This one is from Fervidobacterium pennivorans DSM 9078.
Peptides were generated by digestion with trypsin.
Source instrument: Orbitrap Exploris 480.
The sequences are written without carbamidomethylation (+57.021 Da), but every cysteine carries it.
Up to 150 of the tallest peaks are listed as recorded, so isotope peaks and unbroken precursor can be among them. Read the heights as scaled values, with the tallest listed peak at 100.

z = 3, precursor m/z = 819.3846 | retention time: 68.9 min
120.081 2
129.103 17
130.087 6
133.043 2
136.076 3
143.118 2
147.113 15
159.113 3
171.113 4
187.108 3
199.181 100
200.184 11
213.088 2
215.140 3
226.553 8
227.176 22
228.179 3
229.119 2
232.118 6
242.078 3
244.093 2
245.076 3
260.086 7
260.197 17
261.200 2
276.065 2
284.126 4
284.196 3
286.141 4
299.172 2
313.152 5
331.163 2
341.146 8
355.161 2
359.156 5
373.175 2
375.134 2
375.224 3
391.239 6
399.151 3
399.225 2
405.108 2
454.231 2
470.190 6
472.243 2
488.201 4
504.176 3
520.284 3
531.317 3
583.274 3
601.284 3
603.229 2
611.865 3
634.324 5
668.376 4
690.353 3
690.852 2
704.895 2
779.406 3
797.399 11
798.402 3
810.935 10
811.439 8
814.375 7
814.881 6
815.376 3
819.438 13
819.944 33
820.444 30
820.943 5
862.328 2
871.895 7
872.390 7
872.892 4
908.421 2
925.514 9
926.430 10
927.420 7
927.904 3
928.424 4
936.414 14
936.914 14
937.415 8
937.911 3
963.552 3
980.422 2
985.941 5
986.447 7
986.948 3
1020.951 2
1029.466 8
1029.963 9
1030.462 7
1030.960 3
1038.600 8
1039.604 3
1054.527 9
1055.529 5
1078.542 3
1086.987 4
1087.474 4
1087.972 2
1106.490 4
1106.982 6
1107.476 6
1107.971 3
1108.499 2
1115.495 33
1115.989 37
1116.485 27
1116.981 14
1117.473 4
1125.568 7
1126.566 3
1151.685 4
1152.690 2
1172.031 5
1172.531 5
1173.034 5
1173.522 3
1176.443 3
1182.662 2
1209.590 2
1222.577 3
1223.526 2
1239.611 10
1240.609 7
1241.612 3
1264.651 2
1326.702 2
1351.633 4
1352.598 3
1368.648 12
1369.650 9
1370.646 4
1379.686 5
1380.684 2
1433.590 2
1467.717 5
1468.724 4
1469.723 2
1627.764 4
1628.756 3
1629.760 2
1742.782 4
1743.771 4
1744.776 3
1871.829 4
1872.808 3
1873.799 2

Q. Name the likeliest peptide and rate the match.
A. IIGDSVEDCVENAKEYNEMIK (99%)

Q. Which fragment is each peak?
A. 129.10 y1-H2O, 130.09 y1-NH3, 133.04 imm. C(cam), 136.08 imm. Y, 143.12 internal IG-CO, 147.11 y1, 159.11 internal SV-CO, 171.11 internal IG, 187.11 internal SV, 199.18 a2, 200.18 a2 iso1, 227.18 b2, 228.18 b2 iso1, 229.12 internal VE, 242.08 internal GDS-H2O, 244.09 internal EN, 245.08 internal ED, 260.09 internal GDS, 260.20 y2, 261.20 y2 iso1, 276.07 internal DC, 284.20 b3, 286.14 internal IGD, 359.16 internal GDSV, 373.18 internal IGDS, 375.13 internal DCV, 391.24 y3, 399.23 b4, 405.11 internal EDC, 504.18 internal VEDC, 520.28 y4, 634.32 y5, 797.40 y6, 798.40 y6 iso1, 814.38 y13^2+, 814.88 y13^2+ iso1, 815.38 y13^2+ iso2, 871.90 y14^2+, 872.39 y14^2+ iso1, 872.89 y14^2+ iso2, 908.42 y7-H2O, 926.43 y7, 927.42 y15-H2O^2+, 927.90 y15-NH3^2+, 936.41 y15^2+, 936.91 y15^2+ iso1, 937.42 y15^2+ iso2, 937.91 y15^2+ iso3, 985.94 y16^2+, 986.45 y16^2+ iso1, 986.95 y16^2+ iso2, 1020.95 y17-NH3^2+, 1029.47 y17^2+, 1029.96 y17^2+ iso1, 1030.46 y17^2+ iso2, 1030.96 y17^2+ iso3, 1054.53 y8, 1055.53 y8 iso1, 1086.99 y18^2+, 1106.49 y19-H2O^2+, 1106.98 y19-H2O^2+ iso1, 1107.48 y19-H2O^2+ iso2, 1107.97 y19-H2O^2+ iso3, 1115.50 y19^2+, 1115.99 y19^2+ iso1, 1116.49 y19^2+ iso2, 1116.98 y19^2+ iso3, 1125.57 y9, 1126.57 y9 iso1, 1172.03 y20^2+, 1172.53 y20^2+ iso1, 1173.03 y20^2+ iso2, 1222.58 y10-NH3, 1239.61 y10, 1240.61 y10 iso1, 1241.61 y10 iso2, 1351.63 y11-NH3, 1368.65 y11, 1369.65 y11 iso1, 1370.65 y11 iso2, 1467.72 y12, 1468.72 y12 iso1, 1469.72 y12 iso2, 1627.76 y13, 1628.76 y13 iso1, 1629.76 y13 iso2, 1742.78 y14, 1743.77 y14 iso1, 1744.78 y14 iso2, 1871.83 y15

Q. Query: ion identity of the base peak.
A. m/z 199.181 is identified as a2, representing the first 2 residues (II), charge 1+, minus CO.

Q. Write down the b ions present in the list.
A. b2, b3 and b4.

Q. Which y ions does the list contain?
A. y1, y2, y3, y4, y5, y6, y7, y8, y9, y10, y11, y12, y13, y14, y15, y16, y17, y18, y19 and y20.